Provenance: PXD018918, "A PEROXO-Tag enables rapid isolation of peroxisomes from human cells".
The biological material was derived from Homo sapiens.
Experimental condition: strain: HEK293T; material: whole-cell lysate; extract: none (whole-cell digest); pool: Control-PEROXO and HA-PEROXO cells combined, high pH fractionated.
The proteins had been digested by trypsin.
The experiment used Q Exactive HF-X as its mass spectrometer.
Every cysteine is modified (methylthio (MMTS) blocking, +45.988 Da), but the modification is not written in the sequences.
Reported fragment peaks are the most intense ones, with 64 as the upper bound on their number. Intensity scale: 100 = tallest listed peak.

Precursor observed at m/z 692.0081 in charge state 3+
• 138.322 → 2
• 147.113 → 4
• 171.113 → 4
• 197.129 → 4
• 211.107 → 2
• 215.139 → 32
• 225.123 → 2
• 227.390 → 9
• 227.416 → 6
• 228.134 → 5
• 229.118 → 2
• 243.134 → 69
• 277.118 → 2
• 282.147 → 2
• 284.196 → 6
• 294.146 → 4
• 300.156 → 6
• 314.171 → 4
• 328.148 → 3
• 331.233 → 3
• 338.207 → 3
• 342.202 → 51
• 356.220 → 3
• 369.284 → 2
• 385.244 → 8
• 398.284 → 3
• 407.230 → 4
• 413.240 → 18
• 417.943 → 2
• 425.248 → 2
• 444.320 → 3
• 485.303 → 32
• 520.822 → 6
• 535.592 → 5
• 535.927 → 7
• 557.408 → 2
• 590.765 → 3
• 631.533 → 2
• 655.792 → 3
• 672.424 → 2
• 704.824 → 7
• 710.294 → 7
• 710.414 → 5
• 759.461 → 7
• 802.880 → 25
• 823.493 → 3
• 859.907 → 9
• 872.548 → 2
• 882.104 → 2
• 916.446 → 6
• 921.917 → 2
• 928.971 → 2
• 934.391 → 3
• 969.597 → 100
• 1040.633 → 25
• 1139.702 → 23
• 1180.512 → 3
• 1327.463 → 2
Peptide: ELLNPVVEFVSHPSTTCR
Confidence in the match: probable, 90%
Modifications: only the fixed ones
Elemental formula: C90H144N24O28S2
Matched intensity: 30%
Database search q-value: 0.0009
Organism: Homo sapiens
Measured neutral mass: 2073.002 Da
Residues the ladder does not order: E1-L2, P5-V6, V7-E8, F9-V10, S11-H12, P13-R18
Peak labels:
243.134 b2
215.139 a2
802.880 y14^2+
859.907 y15^2+
704.824 y12^2+
710.294 y6
916.446 y16^2+
590.765 y10^2+
338.207 b3-H2O
1180.512 y10
934.391 y8
356.220 b3
225.123 b2-H2O